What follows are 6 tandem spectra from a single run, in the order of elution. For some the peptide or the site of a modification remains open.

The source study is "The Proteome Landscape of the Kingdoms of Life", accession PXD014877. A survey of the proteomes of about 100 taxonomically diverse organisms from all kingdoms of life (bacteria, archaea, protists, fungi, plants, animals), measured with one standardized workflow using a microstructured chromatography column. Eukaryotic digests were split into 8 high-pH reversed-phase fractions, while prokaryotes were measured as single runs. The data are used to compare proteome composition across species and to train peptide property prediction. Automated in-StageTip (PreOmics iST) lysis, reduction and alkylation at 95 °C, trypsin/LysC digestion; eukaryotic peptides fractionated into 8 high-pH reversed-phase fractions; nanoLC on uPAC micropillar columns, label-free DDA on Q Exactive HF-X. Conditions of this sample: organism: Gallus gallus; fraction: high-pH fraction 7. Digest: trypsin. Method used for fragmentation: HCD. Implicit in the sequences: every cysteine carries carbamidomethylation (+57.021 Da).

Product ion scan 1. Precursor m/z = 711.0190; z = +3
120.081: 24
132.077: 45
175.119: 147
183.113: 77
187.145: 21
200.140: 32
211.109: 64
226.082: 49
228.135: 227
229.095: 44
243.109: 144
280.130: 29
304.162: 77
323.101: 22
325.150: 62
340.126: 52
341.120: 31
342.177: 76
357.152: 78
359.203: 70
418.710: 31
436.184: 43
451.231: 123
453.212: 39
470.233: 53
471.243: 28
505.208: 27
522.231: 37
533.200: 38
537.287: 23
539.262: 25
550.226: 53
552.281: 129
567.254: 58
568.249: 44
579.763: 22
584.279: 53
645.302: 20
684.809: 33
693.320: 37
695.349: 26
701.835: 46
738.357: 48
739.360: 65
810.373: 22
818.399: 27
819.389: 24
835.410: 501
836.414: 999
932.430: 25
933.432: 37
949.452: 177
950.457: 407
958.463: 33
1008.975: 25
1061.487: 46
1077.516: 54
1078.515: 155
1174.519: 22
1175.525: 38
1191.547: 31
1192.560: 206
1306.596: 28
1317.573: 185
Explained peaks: -
Interpretation: none found
Some peaks fit a peptide that may have been co-isolated: LNNQNPWTFER, charge 2, m/z 709.84; its peaks: y1 175.119, b2 228.135, y2 304.162, b3 342.177, y3 451.231, b4 470.233, y4 552.281, b5 584.279, y5 738.357, y6 835.410, y7 949.452, y8 1077.516, y9 1191.547

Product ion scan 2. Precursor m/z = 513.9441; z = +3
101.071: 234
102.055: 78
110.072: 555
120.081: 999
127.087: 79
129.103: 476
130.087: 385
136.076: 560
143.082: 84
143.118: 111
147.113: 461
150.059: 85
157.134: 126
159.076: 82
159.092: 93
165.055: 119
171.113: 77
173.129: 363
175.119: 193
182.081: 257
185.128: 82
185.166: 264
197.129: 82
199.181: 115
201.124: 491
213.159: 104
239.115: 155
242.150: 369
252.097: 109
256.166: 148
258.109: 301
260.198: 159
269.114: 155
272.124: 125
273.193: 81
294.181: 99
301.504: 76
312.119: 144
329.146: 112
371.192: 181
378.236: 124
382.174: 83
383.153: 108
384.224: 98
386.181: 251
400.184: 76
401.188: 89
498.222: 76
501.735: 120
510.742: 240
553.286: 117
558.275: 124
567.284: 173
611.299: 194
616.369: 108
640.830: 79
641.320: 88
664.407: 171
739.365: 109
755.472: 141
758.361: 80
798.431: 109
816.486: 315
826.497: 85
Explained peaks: -
Interpretation: unknown

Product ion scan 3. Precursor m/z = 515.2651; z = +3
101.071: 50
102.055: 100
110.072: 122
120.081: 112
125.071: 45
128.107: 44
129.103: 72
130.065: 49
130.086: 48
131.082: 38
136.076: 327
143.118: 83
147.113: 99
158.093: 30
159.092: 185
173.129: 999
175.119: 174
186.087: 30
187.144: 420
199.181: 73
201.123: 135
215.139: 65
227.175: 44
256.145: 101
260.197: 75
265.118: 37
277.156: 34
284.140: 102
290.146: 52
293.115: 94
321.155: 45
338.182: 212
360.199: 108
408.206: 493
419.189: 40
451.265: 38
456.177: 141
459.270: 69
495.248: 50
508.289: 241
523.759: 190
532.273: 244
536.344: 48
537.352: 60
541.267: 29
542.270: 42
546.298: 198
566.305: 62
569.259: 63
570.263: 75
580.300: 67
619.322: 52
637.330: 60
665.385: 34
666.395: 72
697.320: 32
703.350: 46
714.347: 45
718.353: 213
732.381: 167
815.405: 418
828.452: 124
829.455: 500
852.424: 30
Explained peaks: -
Interpretation: no reliable match

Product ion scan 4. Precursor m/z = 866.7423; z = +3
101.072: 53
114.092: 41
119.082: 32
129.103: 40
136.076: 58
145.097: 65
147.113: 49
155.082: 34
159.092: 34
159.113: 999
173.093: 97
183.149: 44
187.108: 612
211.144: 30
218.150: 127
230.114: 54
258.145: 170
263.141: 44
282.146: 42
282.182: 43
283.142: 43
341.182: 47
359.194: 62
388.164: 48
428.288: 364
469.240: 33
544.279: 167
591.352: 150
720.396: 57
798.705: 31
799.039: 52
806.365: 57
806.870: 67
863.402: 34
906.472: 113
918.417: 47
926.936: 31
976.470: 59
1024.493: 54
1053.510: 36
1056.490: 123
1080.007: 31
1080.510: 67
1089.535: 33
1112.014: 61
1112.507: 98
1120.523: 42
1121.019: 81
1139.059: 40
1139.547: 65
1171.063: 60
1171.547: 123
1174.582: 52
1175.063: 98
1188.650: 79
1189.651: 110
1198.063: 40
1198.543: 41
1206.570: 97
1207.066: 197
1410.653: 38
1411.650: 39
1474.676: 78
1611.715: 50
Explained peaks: -
Interpretation: unknown

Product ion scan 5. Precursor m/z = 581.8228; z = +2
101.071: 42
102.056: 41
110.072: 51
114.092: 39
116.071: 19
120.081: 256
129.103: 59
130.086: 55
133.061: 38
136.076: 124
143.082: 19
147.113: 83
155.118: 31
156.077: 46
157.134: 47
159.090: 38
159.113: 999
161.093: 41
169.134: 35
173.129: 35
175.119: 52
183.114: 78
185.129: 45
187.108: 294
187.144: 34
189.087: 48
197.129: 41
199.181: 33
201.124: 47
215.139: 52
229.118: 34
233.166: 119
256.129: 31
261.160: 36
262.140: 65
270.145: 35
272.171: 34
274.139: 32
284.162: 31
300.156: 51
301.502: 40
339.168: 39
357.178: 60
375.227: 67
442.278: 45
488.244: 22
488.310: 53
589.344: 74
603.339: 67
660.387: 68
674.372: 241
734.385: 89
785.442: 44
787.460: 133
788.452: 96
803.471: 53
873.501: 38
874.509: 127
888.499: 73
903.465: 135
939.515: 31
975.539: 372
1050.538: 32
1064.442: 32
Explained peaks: -
Interpretation: unknown

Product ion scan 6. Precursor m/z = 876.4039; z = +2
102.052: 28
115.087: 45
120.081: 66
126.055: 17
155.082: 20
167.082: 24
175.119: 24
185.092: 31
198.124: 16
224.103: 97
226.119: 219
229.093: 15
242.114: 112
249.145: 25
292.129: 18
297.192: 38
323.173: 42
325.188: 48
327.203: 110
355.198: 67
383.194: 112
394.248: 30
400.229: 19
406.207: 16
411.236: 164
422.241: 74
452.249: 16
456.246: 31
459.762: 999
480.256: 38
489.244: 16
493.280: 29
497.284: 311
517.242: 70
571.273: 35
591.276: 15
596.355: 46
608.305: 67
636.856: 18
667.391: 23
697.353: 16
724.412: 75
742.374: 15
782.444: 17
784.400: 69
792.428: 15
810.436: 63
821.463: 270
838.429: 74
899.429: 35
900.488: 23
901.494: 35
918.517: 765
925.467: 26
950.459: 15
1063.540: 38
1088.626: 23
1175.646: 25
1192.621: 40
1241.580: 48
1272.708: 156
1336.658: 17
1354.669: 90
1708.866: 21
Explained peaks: -
Interpretation: unassigned
Some peaks fit a peptide that may have been co-isolated: SGFPQPGIDPSTGLPSGLPPGAVPPGAR, charge 3, m/z 876.13; its peaks: y1 175.119, b3 292.129, y4 400.229, y5 497.284, b5 517.242, y6 596.355, y7 667.391, y8 724.412, b8 784.400, y9 821.463, b9 899.429, y10 918.517, y12 1088.626, y13 1175.646, b13 1241.580, y14 1272.708, b14 1354.669